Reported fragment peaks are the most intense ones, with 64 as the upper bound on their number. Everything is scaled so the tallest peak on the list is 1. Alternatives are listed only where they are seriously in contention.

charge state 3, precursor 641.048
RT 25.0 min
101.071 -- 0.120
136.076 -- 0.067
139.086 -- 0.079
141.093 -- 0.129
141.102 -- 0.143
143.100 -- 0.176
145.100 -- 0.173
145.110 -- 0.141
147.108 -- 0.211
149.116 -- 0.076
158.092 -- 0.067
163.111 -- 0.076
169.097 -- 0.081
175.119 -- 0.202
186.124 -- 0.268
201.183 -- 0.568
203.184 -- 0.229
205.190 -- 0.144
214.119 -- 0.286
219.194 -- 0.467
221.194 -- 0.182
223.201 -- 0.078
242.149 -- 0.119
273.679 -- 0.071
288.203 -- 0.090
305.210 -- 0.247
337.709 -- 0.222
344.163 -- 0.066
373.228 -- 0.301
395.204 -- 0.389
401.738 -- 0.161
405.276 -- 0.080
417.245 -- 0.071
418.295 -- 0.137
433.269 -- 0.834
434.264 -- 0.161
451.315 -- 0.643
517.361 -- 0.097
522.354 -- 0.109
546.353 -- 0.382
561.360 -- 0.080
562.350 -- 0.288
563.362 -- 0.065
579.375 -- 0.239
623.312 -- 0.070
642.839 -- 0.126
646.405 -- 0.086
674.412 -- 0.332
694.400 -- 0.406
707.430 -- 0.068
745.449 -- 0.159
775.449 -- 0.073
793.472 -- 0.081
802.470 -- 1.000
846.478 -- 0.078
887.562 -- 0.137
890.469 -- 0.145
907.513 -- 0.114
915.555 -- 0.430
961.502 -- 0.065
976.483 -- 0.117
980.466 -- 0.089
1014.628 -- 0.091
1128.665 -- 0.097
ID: [iTRAQ8plex]-QIQAGLVNVDQK[iTRAQ8plex] (confidence 0.99)
Mods: an iTRAQ 8-plex tag on the N-terminus and an iTRAQ 8-plex tag on K12
Molecular formula: C70[13C]14H145N23[15N]2O25
Matched intensity: 51%
Bonds covered: 11 of 11
Source protein: Triosephosphate isomerase (tpi, B0JSQ7)
Location: 136-147
Organism: Microcystis aeruginosa
Precursor neutral mass: 1920.122 Da
Order not fixed by the main ion series: none
Identified fragments:
m/z 451.32: y1
m/z 579.38: y2
m/z 694.40: y3
m/z 793.47: y4
m/z 907.51: y5
m/z 433.27: b1
m/z 546.35: b2
m/z 674.41: b3
m/z 745.45: b4
m/z 802.47: b5
m/z 915.56: b6
m/z 1014.63: b7
m/z 1128.67: b8
m/z 561.36: y2-H2O
m/z 562.35: y2-NH3
m/z 405.28: a1
m/z 887.56: a6
m/z 186.12: internal-VN-CO
m/z 214.12: internal-VN
m/z 242.15: internal-IQ
m/z 101.07: imm(Q)
m/z 305.21: intact tag

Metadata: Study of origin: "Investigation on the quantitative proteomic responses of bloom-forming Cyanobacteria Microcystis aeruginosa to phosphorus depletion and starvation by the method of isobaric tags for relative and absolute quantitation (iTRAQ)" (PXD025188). The origin of the sample is Microcystis aeruginosa. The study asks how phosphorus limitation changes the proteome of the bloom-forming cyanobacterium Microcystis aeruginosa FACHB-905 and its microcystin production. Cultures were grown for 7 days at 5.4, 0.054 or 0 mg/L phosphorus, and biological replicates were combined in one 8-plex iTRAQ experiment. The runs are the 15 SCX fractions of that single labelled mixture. Conditions of this sample: strain: FACHB-905; material: cells; medium: BG-11 with varied phosphorus; time: 7 days; mixed conditions: phosphorus 5.4 mg/L (2 replicates), 0.054 mg/L (3 replicates), 0 mg/L (3 replicates); fraction: SCX fraction 5. Protein cleavage by trypsin. Fragmentation by HCD; spectra measured on Q Exactive HF.